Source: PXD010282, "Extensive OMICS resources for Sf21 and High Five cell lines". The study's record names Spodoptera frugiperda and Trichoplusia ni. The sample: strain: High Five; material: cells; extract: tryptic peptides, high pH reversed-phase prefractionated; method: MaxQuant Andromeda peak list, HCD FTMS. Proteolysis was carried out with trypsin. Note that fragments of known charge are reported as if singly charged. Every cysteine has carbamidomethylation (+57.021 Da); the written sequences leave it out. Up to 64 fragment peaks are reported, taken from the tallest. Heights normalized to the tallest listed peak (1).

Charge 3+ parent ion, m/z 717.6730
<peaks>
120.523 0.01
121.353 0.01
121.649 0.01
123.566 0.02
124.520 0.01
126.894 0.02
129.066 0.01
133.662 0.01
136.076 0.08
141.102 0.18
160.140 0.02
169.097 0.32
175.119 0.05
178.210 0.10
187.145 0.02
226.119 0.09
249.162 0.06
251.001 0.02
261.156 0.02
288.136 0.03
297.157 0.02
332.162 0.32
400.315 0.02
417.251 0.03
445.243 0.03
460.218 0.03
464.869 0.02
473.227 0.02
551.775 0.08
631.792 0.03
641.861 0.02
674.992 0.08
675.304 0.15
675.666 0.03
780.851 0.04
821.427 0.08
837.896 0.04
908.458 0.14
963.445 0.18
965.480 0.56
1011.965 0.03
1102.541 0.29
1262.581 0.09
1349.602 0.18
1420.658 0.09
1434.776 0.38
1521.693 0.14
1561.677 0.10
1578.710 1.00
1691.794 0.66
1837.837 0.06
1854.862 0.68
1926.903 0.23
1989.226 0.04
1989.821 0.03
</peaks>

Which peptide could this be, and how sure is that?
* GAPAYIGTASCHGSGNSQLFR, 99%

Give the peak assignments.
b2	129.066
imm. Y	136.076
AP-28 internal	141.102
AP internal	169.097
y1	175.119
b3	226.119
b4	297.157
PAY internal	332.162
PAYI internal	445.243
b5	460.218
y10^2+	551.775
y11^2+	631.792
y19^3+	674.992
y12^2+	675.304
y15-18^2+	780.851
y7	821.427
y16-17^2+	837.896
y8	908.458
y18^2+	963.445
y9	965.480
y19^2+	1011.965
y10	1102.541
y11	1262.581
y12	1349.602
y13	1420.658
y14	1521.693
y15-17	1561.677
y15	1578.710
y16	1691.794
y17-17	1837.837
y17	1854.862